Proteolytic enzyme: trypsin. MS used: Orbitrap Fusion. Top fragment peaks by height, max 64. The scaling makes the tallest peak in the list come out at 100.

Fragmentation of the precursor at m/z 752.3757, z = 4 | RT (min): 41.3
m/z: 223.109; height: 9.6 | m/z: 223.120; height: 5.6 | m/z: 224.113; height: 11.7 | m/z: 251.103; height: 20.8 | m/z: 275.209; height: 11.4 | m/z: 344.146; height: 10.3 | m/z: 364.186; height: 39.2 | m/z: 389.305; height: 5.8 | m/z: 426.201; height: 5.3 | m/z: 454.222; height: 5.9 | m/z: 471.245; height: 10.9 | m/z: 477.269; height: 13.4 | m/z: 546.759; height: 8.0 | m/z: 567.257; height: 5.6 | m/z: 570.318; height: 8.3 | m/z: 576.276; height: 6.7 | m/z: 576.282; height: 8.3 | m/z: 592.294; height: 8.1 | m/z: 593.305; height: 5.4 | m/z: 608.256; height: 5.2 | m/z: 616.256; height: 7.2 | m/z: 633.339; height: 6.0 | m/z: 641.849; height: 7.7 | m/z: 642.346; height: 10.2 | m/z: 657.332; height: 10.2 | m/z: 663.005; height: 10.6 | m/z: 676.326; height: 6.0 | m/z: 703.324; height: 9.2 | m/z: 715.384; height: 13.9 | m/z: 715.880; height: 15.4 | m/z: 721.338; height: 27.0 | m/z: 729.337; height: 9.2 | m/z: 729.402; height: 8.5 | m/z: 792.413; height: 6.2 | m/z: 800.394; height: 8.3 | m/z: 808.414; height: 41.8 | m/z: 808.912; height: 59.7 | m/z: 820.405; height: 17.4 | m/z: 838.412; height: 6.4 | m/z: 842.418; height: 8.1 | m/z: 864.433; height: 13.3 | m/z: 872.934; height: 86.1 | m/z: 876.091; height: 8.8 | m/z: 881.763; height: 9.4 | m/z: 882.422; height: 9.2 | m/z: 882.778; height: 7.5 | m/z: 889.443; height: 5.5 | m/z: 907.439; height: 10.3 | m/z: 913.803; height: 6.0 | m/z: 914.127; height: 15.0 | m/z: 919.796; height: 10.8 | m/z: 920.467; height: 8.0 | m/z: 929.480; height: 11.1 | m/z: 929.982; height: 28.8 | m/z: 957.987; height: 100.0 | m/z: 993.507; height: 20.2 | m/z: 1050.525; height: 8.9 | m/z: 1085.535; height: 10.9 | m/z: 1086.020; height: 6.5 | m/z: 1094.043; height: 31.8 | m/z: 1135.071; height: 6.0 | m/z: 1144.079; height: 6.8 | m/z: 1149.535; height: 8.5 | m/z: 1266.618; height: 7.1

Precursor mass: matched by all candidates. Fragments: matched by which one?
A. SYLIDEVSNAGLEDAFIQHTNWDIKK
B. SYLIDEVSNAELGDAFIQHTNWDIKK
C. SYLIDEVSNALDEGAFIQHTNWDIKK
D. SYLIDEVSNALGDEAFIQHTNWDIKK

A

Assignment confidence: 0.99
Peak assignments:
223.109,a2
251.103,b2
275.209,y2
344.146,internal DEV
364.186,b3
471.245,internal LIDE
477.269,b4
592.294,b5
633.339,y10-NH3++
641.849,y10++
642.346,y10++ iso1
703.324,b6-H2O
715.384,y11++
715.880,y11++ iso1
721.338,b6
792.413,a7
808.414,y13++
808.912,y13++ iso1
820.405,b7
864.433,y14-NH3++
872.934,y14++
881.763,y23+++
907.439,b8
920.467,y15-H2O++
929.480,y15++
957.987,y16++
993.507,y17++
1050.525,y18++
1085.535,y19-NH3++
1094.043,y19++
1135.071,y20-NH3++
1149.535,b11